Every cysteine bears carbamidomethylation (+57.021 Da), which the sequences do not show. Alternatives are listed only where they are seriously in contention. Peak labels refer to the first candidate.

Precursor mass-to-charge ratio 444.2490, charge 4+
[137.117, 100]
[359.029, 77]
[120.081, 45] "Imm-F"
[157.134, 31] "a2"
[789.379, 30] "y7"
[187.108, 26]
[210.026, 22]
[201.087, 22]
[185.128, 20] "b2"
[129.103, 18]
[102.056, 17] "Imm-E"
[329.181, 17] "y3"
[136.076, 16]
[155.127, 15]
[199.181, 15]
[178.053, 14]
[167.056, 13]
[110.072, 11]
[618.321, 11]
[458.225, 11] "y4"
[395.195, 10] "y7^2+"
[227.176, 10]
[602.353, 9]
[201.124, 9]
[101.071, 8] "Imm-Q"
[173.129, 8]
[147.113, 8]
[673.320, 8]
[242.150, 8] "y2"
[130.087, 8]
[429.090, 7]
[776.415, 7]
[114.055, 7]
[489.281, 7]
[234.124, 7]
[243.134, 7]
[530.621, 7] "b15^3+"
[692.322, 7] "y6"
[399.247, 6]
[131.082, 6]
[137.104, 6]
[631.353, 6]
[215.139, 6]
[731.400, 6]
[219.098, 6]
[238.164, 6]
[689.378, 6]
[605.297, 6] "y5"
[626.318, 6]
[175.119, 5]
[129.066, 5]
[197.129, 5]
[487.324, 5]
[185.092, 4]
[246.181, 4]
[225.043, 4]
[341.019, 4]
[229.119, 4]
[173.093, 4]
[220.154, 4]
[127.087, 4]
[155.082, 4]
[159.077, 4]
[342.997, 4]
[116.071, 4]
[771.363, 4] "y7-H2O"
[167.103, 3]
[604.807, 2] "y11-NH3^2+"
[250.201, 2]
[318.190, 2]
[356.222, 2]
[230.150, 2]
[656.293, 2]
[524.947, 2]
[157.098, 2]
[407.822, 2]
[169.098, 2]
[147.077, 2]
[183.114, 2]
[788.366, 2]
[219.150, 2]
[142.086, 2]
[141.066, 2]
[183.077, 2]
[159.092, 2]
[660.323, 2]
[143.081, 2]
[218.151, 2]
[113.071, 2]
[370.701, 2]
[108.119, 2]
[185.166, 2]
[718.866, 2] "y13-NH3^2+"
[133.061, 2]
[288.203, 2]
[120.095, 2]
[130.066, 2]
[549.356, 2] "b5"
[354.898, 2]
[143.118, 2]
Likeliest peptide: AIK[+8.0142]VEQATK[+8.0142]PSFESGR[+10.0083] (prob. 0.99)
Error: +2.1 ppm
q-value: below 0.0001
Protein match: RNA-binding motif protein, X chromosome (RBMX, P38159)
Residues: 78-93
Order not shown by the fragments: A1-I2, K3-E5, Q6-K9

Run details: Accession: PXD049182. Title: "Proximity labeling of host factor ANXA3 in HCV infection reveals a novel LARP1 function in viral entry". Experimental condition: organism: Homo sapiens; hepatitis C virus; strain: Huh7.5; material: cell lysate streptavidin pull-down; extract: biotinylated proteins, streptavidin enrichment, in-gel trypsin digest. The proteins underwent trypsin digestion. Note that the data were acquired on Q Exactive with HCD fragmentation.